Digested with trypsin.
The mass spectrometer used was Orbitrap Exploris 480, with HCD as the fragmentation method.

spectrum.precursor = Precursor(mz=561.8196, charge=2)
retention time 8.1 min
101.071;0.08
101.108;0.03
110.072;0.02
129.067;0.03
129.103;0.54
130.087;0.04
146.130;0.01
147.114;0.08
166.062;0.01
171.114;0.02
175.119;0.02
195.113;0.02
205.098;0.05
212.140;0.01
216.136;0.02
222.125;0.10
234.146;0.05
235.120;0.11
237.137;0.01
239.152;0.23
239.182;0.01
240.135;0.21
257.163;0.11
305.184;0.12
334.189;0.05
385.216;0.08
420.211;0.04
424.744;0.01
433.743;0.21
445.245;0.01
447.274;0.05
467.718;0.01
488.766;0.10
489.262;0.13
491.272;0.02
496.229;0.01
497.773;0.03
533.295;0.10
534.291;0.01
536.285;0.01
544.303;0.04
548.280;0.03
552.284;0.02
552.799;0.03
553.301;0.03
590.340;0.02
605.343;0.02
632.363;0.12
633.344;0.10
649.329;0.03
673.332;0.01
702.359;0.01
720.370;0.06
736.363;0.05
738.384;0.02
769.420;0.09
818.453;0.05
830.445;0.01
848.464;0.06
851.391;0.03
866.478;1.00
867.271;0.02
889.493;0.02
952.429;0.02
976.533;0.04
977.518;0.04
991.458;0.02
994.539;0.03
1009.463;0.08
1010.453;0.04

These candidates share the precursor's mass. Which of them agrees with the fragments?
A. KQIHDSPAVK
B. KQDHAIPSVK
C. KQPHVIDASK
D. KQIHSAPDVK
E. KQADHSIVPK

C, peptide KQPHVIDASK.

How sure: 99%
Peaks accounted for:
- 101.07: imm. Q
- 101.11: a1+
- 110.07: imm. H
- 129.10: y1-H2O+
- 130.09: y1-NH3+
- 147.11: y1+
- 216.14: y2-H2O+
- 234.15: y2+
- 235.12: PH internal
- 237.14: HV internal
- 239.15: b2-H2O+
- 240.14: b2-NH3+
- 257.16: b2+
- 305.18: y3+
- 334.19: PHV internal
- 385.22: y7++
- 420.21: y4+
- 433.74: y8++
- 445.25: b8++
- 447.27: PHVI internal
- 488.77: b9++
- 489.26: y9-NH3++
- 491.27: b4+
- 497.77: y9++
- 533.30: y5+
- 553.30: parent-NH3++
- 590.34: b5+
- 632.36: y6+
- 769.42: y7+
- 818.45: b7+
- 848.46: y8-H2O+
- 866.48: y8+
- 889.49: b8+
- 976.53: b9+
- 977.52: y9-NH3+
- 994.54: y9+